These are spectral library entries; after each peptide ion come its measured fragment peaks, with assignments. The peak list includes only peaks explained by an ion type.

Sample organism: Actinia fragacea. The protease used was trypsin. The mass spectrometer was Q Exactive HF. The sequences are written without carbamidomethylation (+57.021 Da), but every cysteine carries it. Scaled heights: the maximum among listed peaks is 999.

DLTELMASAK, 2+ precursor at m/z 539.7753
102.0550	89	imm. E
104.0529	117	imm. M
129.1020	371	y1-H2O
130.0859	140	y1-NH3
147.1124	255	y1
201.1227	999	a2
218.1492	108	y2
229.1176	249	b2
245.1276	84	y5-H2O++
305.1808	135	y3
312.1545	89	b3-H2O
330.1647	49	b3
344.1799	71	int LTE
376.2179	159	y4
441.1963	118	b4-H2O
507.2585	195	y5
530.7690	49	precursor-H2O++
620.3417	338	y6
749.3837	225	y7
850.4312	409	y8
Confidence in the match: secure

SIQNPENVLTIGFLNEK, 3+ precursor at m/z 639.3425
101.0709	175	imm. Q
102.0549	54	imm. E
120.0805	475	imm. F
129.1020	133	y1-H2O
147.1123	151	y1
173.1279	568	a2
177.1015	360	int GF-CO
187.1433	273	int LT-CO
197.1279	107	int LT-H2O
201.1228	230	b2
205.0966	188	int GF
215.1381	133	int LT
226.0815	79	int EN-H2O
227.1018	90	int PE
228.1337	58	int LN
242.1490	56	int IQ
243.1079	190	int QN
244.0918	113	int EN
258.1441	69	y2-H2O
276.1548	95	y2
318.1793	59	int IGF
323.1325	60	int NPE-H2O
329.1805	151	b3
341.1443	198	int NPE
373.1700	155	y3-NH3
390.1963	315	y3
440.2114	127	int PENV
443.2219	148	b4
455.1871	71	int NPEN
503.2796	160	y4
650.3475	156	y5
669.3164	69	b6
707.3688	999	y6
766.3330	107	b7-NH3
783.3626	172	b7
820.4532	377	y7
865.4091	129	b8-NH3
882.4270	305	b8
921.4998	622	y8
1016.5721	56	y9-H2O
1034.5870	181	y9
Confidence in the match: secure